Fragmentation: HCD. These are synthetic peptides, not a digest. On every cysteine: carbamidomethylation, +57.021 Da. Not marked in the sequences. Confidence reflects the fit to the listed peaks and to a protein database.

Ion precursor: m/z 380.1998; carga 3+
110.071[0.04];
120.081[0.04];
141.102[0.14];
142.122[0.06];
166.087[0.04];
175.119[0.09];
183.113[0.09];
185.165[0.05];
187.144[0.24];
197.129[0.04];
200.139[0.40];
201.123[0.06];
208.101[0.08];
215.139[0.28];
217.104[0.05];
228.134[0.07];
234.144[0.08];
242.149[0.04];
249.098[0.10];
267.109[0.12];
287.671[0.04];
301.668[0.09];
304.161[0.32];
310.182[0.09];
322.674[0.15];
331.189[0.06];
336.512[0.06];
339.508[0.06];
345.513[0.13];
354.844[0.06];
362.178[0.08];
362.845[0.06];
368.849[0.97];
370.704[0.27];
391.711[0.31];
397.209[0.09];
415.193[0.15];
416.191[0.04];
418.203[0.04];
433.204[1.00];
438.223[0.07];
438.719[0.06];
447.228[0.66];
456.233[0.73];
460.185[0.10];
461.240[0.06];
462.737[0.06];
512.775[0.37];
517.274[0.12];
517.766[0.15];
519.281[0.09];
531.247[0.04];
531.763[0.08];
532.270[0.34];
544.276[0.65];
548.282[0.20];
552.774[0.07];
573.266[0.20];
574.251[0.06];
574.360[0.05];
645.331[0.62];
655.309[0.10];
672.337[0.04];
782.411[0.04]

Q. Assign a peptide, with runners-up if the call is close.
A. NLEHLVEER
Est. probability: 99%
Lower-ranked matches: none

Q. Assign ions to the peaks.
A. y3 (433.204), y7^2 (456.233), y7-18^2 (447.228), a2 (200.139), y8^2 (512.775), y4 (532.270), y2 (304.161), y6^2 (391.711), y3-18 (415.193), int. EH (267.109), int. EH-18 (249.098), y1 (175.119), y3-18^2 (208.101), b2 (228.134), y3^2 (217.104), immonium H (110.071), y6 (782.411)

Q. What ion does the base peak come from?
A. Assignment for m/z 433.204: y3, i.e. the last 3 residues (EER), charge 1+.

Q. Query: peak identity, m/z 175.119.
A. It is y1 at m/z 175.119: the last residue (R), charge 1+.

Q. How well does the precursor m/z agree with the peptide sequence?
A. That is an error of -0.2 ppm, since the calculated m/z is 380.1999.